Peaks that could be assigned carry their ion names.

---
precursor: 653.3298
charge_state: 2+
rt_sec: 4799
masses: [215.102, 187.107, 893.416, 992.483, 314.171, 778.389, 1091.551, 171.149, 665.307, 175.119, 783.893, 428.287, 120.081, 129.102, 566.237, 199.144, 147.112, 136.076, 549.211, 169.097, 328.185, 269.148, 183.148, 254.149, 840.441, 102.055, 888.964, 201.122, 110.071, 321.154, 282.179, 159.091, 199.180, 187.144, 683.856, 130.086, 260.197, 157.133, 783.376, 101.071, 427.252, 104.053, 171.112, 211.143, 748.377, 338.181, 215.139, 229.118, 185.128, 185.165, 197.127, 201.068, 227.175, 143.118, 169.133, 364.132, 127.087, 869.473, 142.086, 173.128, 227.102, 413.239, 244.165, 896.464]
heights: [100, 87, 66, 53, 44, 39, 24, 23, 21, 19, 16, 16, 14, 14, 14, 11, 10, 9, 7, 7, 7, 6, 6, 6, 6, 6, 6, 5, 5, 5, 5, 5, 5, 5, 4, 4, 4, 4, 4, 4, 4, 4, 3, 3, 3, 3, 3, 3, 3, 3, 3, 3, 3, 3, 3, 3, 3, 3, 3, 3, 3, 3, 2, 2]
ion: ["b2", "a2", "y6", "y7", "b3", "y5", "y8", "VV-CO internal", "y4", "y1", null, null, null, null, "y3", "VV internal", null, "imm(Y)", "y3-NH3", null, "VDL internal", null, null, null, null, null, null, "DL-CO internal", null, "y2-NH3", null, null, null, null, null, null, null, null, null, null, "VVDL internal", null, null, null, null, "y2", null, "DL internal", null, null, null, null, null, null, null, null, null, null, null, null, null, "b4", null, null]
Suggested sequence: DVVVDLVC[Nethylmaleimide]YR (prob. 99%)
PTMs: N-ethylmaleimide on C8; Precursor error: +1.2 ppm; Precursor neutral mass: 1304.645 Da

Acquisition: Biological source: Rattus norvegicus. Mitochondria isolated from perfused hearts; proteins briefly run into SDS-PAGE, single band excised, trypsin digested; label-free LC-MS/MS on Q Exactive HF. The sample: material: cardiac mitochondria; treatment: ex vivo ischemia-reperfusion; medium: hyperglycemic Krebs-Henseleit buffer. The protease used was trypsin. The mass spectrometer was Q Exactive HF.